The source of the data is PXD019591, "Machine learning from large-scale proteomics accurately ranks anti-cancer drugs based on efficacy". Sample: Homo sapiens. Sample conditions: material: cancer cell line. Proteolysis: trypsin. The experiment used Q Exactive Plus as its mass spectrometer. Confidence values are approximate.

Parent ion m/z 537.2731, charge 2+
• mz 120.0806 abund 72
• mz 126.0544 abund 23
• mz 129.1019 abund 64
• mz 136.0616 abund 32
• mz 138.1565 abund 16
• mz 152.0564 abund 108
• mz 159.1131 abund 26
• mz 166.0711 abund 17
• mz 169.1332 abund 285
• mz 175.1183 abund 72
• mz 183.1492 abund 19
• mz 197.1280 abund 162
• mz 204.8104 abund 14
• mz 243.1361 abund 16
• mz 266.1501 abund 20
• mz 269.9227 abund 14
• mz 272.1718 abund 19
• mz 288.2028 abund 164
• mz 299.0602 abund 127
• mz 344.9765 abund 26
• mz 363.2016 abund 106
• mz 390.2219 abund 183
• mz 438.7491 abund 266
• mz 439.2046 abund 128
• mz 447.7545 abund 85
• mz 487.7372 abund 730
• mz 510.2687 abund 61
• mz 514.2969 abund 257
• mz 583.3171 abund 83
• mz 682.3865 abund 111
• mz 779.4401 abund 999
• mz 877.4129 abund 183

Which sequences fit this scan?
VPPVS[Phospho]PELR
Confidence in the match: 99%

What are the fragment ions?
* 169.1332 = a2
* 175.1183 = y1
* 197.1280 = b2
* 288.2028 = y2
* 390.2219 = y7-H3PO4^2+
* 438.7491 = y8-H3PO4^2+
* 487.7372 = y8^2+
* 514.2969 = y4
* 583.3171 = y5-H3PO4
* 682.3865 = y6-H3PO4
* 779.4401 = y7-H3PO4
* 877.4129 = y7